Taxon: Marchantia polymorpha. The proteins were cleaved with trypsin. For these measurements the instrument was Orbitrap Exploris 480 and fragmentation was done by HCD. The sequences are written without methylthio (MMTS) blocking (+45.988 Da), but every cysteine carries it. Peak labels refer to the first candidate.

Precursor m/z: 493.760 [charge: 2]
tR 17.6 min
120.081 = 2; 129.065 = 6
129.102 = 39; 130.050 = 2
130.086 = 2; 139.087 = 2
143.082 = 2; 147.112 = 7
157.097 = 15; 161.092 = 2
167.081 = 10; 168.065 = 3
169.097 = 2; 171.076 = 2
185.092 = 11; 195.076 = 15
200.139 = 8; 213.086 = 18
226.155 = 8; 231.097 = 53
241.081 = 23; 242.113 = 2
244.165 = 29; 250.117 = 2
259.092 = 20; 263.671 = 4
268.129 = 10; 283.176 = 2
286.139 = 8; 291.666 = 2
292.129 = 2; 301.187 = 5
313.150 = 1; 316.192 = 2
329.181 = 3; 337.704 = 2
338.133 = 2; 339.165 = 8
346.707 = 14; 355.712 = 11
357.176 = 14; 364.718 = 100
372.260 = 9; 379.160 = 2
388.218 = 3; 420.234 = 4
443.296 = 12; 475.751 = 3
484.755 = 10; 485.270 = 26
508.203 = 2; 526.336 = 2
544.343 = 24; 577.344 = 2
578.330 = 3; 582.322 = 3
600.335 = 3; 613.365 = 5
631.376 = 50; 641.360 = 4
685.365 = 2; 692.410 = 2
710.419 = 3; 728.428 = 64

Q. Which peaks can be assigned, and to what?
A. 147.112 [y1 +K], 244.165 [y2 +P], 372.260 [y3 +K], 443.296 [y4 +A], 544.343 [y5 +T], 631.376 [y6 +S], 316.192 [y6^2+], 728.428 [y7 +P], 364.718 [y7^2+], 259.092 [b2 +EE], 129.102 [y1-H2O], 130.086 [y1-NH3], 226.155 [y2-H2O], 526.336 [y5-H2O], 263.671 [y5-H2O^2+], 613.365 [y6-H2O], 710.419 [y7-H2O], 355.712 [y7-H2O^2+], 420.234 [y8-H2O^2+], 241.081 [b2-H2O], 338.133 [b3-H2O], 231.097 [a2], 484.755 [parent-H2O^2+], 157.097 [PS-CO internal], 167.081 [PS-H2O internal], 185.092 [PS internal], 200.139 [AK internal], 268.129 [PST-H2O internal], 283.176 [TAK-H2O internal], 286.139 [PST internal], 301.187 [TAK internal], 357.176 [PSTA internal], 388.218 [STAK internal], 485.270 [PSTAK internal], 582.322 [PSTAKP internal]

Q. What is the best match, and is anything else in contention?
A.
#1 EEPSTAKPK (firm, 99%)

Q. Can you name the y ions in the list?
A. y1, y2, y3, y4, y5, y6 and y7.

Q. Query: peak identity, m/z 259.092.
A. The signal at m/z 259.092 is annotated b2: the first 2 residues (EE), charge 1+.

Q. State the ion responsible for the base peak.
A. For m/z 364.718, the assignment is y7^2+: the last 7 residues (PSTAKPK), charge 2+.

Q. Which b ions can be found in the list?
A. b2.